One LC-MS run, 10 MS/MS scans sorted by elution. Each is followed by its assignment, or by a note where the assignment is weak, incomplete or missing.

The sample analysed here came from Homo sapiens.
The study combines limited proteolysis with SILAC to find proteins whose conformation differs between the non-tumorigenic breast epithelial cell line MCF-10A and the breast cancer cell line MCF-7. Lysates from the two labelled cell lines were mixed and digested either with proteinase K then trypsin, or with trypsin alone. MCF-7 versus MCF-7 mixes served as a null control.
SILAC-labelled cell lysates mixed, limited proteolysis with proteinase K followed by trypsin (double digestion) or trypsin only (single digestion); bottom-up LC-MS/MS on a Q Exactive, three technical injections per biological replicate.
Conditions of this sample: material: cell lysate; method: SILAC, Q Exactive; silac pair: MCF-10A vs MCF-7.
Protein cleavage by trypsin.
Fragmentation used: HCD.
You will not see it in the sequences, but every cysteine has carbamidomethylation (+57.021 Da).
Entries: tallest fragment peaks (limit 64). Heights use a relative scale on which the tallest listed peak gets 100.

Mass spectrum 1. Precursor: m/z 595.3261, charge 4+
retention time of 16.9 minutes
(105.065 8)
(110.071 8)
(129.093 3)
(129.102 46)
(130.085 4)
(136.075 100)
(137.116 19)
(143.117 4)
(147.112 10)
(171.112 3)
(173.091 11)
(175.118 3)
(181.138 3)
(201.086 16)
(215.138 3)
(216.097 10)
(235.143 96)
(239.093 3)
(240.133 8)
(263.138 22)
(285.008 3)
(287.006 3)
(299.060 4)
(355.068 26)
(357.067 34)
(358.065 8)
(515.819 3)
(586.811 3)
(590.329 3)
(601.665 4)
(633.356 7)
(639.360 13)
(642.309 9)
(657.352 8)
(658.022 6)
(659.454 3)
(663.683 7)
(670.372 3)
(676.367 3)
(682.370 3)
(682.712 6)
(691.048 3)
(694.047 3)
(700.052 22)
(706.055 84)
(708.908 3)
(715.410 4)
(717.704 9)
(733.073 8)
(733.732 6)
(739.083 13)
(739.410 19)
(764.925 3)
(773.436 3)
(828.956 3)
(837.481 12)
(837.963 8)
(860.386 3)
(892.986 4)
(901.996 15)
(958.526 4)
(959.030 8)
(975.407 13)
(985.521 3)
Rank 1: YVAEIEKEKEENEKKKQKK
Est. probability: 99%
Other candidates: n/a
Calculated mass: 2377.2853 Da
Share of listed intensity explained: 62%
Cleavages seen: 11 of 18
Organism: Homo sapiens
Interpreted peaks: 129.102 [y1-H2O], 130.085 [y1-NH3], 136.075 [immonium Y], 143.117 [VA-CO internal], 147.112 [y1], 171.112 [VA internal], 173.091 [AE-CO internal], 201.086 [AE internal], 235.143 [a2], 263.138 [b2], 515.819 [y8++], 601.665 [y14+++], 639.360 [y15+++], 659.454 [y5], 682.370 [y16+++], 706.055 [y17+++], 708.908 [y11++], 739.083 [y18+++], 764.925 [y12-NH3++], 773.436 [y12++], 828.956 [y13-NH3++], 837.481 [y13++], 892.986 [y14-H2O++], 901.996 [y14++], 958.526 [y15++], 959.030 [y15++ isotope]

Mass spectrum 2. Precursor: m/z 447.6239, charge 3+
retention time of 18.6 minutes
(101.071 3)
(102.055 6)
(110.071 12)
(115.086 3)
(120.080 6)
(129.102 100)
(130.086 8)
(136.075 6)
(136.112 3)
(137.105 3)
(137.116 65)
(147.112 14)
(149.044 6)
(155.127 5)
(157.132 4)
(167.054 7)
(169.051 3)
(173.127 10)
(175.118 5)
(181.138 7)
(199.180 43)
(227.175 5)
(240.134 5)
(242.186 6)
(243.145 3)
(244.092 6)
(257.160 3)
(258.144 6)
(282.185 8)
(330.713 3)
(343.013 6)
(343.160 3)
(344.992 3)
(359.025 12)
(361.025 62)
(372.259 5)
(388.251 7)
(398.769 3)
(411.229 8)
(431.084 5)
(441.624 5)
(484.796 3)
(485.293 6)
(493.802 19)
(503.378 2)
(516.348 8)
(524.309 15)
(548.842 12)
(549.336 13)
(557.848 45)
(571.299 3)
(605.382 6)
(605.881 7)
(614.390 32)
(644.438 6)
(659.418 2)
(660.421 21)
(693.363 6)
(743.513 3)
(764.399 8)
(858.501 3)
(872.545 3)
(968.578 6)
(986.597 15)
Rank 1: IIKNEVKKLQK
Est. probability: 99%
Other candidates: n/a
Calculated mass: 1339.8551 Da
Share of listed intensity explained: 54%
Cleavages seen: 9 of 10
Organism: Homo sapiens
Interpreted peaks: 101.071 [immonium Q], 102.055 [immonium E], 129.102 [y1-H2O], 130.086 [y1-NH3], 147.112 [y1], 199.180 [a2], 227.175 [b2], 257.160 [y2-H2O], 258.144 [y2-NH3], 343.160 [NEV internal], 372.259 [y6++], 388.251 [y3], 441.624 [precursor-H2O+++], 484.796 [y8-H2O++], 485.293 [y8-NH3++], 493.802 [y8++], 516.348 [y4], 548.842 [y9-H2O++], 549.336 [y9-NH3++], 557.848 [y9++], 605.382 [y10-H2O++], 605.881 [y10-NH3++], 614.390 [y10++], 644.438 [y5], 743.513 [y6], 872.545 [y7], 968.578 [y8-H2O], 986.597 [y8]

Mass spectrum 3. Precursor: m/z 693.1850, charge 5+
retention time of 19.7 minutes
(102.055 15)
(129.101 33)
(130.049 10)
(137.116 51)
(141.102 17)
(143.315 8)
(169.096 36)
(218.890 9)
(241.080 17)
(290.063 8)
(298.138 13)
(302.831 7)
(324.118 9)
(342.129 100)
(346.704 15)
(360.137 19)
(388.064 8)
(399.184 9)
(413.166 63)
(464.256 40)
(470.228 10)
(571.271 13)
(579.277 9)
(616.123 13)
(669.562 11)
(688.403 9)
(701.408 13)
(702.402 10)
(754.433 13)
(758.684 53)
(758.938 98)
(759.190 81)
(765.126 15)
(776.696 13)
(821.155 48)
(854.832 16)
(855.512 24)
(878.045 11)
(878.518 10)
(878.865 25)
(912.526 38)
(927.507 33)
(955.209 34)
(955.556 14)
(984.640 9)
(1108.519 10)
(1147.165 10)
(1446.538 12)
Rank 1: (+42.01)-SETAPAETATPAPVEKSPAKKKATKKAAGAGAAKR
Est. probability: 60%
Other candidates: other (40%)
Interpreted peaks: 102.055 [a1], 130.049 [b1], 241.080 [b2-H2O], 298.138 [PAE internal], 342.129 [b3-H2O], 360.137 [b3], 399.184 [ETAP internal], 413.166 [b4-H2O], 571.271 [PAETAT internal], 765.126 [y23+++], 821.155 [y25+++], 854.832 [y26+++], 878.518 [y27+++], 955.209 [y29+++]

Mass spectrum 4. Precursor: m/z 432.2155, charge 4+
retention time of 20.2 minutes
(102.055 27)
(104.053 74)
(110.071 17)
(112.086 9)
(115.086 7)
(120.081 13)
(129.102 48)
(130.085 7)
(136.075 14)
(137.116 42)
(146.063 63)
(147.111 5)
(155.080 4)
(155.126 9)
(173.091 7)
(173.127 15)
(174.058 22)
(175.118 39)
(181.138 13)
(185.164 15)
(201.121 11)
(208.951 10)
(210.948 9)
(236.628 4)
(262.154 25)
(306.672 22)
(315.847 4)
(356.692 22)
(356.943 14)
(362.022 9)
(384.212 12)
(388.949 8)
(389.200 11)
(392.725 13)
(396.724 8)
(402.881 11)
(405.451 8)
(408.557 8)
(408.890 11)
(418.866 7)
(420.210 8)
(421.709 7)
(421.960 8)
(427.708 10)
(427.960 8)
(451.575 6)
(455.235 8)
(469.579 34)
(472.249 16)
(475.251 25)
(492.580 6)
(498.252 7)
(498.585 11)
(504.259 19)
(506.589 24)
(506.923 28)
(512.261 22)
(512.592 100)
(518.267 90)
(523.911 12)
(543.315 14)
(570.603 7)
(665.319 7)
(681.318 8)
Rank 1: (+42.01)-MEAERGPERRPAER
Est. probability: 98%
Other candidates: n/a
Calculated mass: 1724.8377 Da
Share of listed intensity explained: 45%
Cleavages seen: 7 of 13
Organism: Homo sapiens
Interpreted peaks: 102.055 [immonium E], 104.053 [immonium M], 112.086 [immonium R-NH3], 146.063 [a1], 174.058 [b1], 175.118 [y1], 236.628 [y4++], 262.154 [y6+++], 356.692 [y12++++], 356.943 [y12++++ isotope], 384.212 [y6-NH3++], 388.949 [y13++++], 389.200 [y13++++ isotope], 392.725 [y6++], 408.557 [y10+++], 408.890 [y10+++ isotope], 418.866 [b10+++], 427.708 [precursor-H2O++++], 427.960 [precursor-NH3++++], 451.575 [y11+++], 472.249 [y4], 475.251 [y12+++], 518.267 [y13+++]

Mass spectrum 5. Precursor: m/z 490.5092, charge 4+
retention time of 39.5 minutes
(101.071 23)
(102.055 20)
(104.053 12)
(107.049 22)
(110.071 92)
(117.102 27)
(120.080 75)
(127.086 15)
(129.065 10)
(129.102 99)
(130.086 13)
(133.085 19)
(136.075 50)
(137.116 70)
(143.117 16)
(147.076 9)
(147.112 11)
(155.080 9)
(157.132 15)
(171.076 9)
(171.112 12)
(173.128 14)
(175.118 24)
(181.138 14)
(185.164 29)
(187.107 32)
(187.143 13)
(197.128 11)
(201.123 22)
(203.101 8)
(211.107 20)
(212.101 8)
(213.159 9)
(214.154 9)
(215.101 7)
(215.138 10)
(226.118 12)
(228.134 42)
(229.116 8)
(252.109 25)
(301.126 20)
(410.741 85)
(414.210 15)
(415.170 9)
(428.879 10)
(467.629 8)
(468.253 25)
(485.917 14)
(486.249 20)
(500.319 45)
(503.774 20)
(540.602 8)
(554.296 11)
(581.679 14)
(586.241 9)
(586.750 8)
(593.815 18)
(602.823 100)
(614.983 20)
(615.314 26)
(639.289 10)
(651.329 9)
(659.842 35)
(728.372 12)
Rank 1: VQIYHNPTAN(+0.98)SFRVVGR
Est. probability: 99%
Other candidates: n/a
Calculated mass: 1958.0122 Da
Share of listed intensity explained: 50%
Cleavages seen: 9 of 16
Organism: Homo sapiens
Interpreted peaks: 101.071 [immonium Q], 110.071 [immonium H], 120.080 [immonium F], 136.075 [immonium Y], 175.118 [y1], 211.107 [b2-NH3], 212.101 [NP internal], 228.134 [b2], 252.109 [HN internal], 301.126 [YH internal], 410.741 [y7++], 414.210 [IYH internal], 415.170 [YHN internal], 468.253 [y8++], 485.917 [y13+++], 486.249 [precursor-NH3++++], 503.774 [y9++], 554.296 [y10++], 593.815 [y11-H2O++], 602.823 [y11++], 651.329 [y12-NH3++], 659.842 [y12++], 728.372 [y13++]

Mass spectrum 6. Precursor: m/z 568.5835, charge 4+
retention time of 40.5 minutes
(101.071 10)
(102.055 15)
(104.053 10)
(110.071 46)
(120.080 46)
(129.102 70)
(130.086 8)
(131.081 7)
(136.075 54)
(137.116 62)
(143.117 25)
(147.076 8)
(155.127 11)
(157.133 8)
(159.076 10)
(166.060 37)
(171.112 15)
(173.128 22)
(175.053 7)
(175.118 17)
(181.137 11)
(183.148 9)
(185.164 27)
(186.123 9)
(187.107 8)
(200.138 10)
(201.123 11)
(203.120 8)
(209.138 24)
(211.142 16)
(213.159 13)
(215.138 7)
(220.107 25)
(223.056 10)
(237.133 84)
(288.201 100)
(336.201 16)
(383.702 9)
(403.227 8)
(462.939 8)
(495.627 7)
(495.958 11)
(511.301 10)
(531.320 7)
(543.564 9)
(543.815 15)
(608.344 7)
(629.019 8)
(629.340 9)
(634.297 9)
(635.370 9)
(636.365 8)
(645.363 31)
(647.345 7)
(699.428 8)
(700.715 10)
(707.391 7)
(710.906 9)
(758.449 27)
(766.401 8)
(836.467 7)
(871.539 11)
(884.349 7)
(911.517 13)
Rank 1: VHVIFNYKGKNVLINKDIR picked at isotope +1
Est. probability: 90%
Other candidates: n/a
Calculated mass: 2269.3059 Da
Share of listed intensity explained: 49%
Cleavages seen: 12 of 18
Organism: Homo sapiens
Interpreted peaks: 110.071 [immonium H], 120.080 [immonium F], 136.075 [immonium Y], 175.118 [y1], 185.164 [VI-CO internal], 186.123 [KG internal], 209.138 [a2], 213.159 [VI internal], 237.133 [b2], 288.201 [y2], 336.201 [b3], 403.227 [y3], 531.320 [y4], 543.564 [y18++++], 543.815 [y18++++ isotope], 645.363 [y5], 699.428 [y12++], 758.449 [y6], 871.539 [y7], 911.517 [y15++]

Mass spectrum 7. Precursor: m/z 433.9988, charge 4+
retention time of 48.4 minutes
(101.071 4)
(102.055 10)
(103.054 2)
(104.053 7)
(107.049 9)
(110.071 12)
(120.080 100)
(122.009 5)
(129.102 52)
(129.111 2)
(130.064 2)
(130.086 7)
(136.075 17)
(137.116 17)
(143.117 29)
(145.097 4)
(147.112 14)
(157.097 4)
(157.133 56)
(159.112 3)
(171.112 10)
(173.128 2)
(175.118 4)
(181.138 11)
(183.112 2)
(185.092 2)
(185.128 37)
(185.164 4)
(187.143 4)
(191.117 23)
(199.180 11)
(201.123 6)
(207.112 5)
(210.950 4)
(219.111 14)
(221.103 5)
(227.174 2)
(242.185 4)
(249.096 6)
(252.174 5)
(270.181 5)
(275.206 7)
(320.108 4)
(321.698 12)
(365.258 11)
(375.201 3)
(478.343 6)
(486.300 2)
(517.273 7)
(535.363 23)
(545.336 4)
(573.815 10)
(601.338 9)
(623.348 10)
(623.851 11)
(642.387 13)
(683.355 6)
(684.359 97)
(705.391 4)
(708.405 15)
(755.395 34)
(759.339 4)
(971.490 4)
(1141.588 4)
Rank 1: FAVGIVIGRN(+0.98)GEMIKK
Est. probability: 99%
Other candidates: n/a
Calculated mass: 1731.9706 Da
Share of listed intensity explained: 37%
Cleavages seen: 9 of 15
Interpreted peaks: 102.055 [immonium E], 104.053 [immonium M], 120.080 [immonium F], 129.102 [y1-H2O], 129.111 [immonium R], 130.086 [y1-NH3], 147.112 [y1], 191.117 [a2], 219.111 [b2], 270.181 [VGI internal], 275.206 [y2], 375.201 [b4], 517.273 [y9++], 573.815 [y10++], 623.348 [y11++], 623.851 [y11++ isotope], 705.391 [y6], 708.405 [y13++]

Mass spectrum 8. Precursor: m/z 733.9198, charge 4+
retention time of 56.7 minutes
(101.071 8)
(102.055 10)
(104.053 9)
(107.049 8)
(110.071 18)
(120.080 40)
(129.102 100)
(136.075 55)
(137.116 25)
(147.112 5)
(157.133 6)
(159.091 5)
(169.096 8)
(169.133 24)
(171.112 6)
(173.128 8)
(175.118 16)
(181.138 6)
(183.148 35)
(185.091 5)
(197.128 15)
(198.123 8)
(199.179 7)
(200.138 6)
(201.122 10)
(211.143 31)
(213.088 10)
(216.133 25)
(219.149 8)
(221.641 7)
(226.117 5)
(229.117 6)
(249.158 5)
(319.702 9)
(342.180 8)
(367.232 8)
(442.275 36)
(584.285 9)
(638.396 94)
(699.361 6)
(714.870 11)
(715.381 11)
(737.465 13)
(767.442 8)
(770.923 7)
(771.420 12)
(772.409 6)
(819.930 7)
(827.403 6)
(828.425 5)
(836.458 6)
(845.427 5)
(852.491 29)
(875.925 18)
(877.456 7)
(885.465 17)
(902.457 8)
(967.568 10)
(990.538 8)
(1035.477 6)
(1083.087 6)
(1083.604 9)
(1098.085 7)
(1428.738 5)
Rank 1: SKPIPIMPASPQKGHAVNLLDVPVPVAR picked at isotope +1
Est. probability: 85%
Other candidates: other (15%)
Calculated mass: 2930.6528 Da
Share of listed intensity explained: 31%
Cleavages seen: 7 of 27
Organism: Homo sapiens
Interpreted peaks: 101.071 [immonium Q], 104.053 [immonium M], 110.071 [immonium H], 175.118 [y1], 198.123 [b2-H2O], 216.133 [b2], 221.641 [y4++], 319.702 [y6++], 342.180 [PIM internal], 367.232 [VPVA internal], 442.275 [y4], 638.396 [y6], 737.465 [y7], 767.442 [b7], 852.491 [y8]

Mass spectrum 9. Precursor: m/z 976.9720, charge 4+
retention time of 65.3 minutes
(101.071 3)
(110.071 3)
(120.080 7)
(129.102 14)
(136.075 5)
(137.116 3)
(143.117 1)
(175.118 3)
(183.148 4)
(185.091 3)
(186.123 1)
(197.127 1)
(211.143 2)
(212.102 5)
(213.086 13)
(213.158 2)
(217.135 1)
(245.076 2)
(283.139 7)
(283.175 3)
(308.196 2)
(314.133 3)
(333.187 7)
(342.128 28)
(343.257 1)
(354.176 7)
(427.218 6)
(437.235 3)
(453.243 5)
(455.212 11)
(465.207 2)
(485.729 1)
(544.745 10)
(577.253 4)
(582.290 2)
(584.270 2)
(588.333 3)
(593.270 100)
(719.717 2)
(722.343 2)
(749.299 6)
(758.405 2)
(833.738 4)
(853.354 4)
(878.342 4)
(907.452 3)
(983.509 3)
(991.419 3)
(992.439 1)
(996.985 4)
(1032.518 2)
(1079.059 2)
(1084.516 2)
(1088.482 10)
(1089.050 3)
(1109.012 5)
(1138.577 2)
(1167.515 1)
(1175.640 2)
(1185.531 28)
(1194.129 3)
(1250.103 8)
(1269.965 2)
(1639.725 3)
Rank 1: MIKLGLGIDEDEVAAEEPNAAVPDEIPPLEGDEDASR
Est. probability: 90%
Other candidates: n/a
Calculated mass: 3903.8572 Da
Share of listed intensity explained: 71%
Cleavages seen: 10 of 36
Organism: Homo sapiens
Interpreted peaks: 175.118 [y1], 183.148 [IP-CO internal], 185.091 [PD-CO internal], 197.127 [VP internal], 211.143 [IP internal], 212.102 [PN internal], 213.086 [PD internal], 217.135 [a2], 245.076 [DE internal], 283.139 [PNA internal], 308.196 [IPP internal], 333.187 [y3], 342.128 [PDE internal], 354.176 [PNAA internal], 437.235 [EIPP internal], 453.243 [PNAAV internal], 455.212 [PDEI internal], 544.745 [y10++], 577.253 [y5], 584.270 [y11-H2O++], 593.270 [y11++], 749.299 [y7], 878.342 [y8], 907.452 [b17++], 991.419 [y9], 1088.482 [y10], 1167.515 [y11-H2O], 1185.531 [y11], 1639.725 [y15]

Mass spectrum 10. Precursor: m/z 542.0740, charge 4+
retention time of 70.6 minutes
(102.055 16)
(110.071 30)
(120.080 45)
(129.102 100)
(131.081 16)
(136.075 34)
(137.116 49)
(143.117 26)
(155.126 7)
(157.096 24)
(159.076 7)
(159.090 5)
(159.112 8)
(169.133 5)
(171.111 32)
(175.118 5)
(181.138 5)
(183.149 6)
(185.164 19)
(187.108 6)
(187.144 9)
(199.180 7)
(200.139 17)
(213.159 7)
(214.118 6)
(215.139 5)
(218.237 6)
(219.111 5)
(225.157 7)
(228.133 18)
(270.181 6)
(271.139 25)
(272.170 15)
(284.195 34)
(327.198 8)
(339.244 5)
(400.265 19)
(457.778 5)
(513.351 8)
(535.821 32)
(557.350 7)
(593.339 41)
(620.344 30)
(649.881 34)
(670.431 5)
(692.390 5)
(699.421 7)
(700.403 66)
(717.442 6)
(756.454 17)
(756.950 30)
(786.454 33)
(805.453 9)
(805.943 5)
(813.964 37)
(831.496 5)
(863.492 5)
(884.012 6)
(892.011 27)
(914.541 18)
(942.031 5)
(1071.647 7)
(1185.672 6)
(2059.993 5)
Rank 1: LGLVGVNLTLDGVKSWLKPR
Est. probability: 99%
Other candidates: n/a
Calculated mass: 2164.2732 Da
Share of listed intensity explained: 67%
Cleavages seen: 17 of 19
Organism: Homo sapiens
Interpreted peaks: 129.102 [VG-CO internal], 143.117 [a2], 157.096 [VG internal], 159.090 [immonium W], 171.111 [b2], 175.118 [y1], 185.164 [LV-CO internal], 187.144 [LT-CO internal], 200.139 [NL-CO internal], 213.159 [LV internal], 214.118 [VN internal], 215.139 [LT internal], 228.133 [NL internal], 270.181 [GLV internal], 271.139 [GVN internal], 272.170 [y2], 284.195 [b3], 327.198 [VNL internal], 400.265 [y3], 457.778 [y7++], 513.351 [y4], 535.821 [y9++], 593.339 [y10++], 649.881 [y11++], 699.421 [y5], 700.403 [y12++], 756.950 [y13++], 786.454 [y6], 805.453 [y14-NH3++], 813.964 [y14++], 863.492 [y15++], 892.011 [y16++], 914.541 [y7], 1185.672 [y10]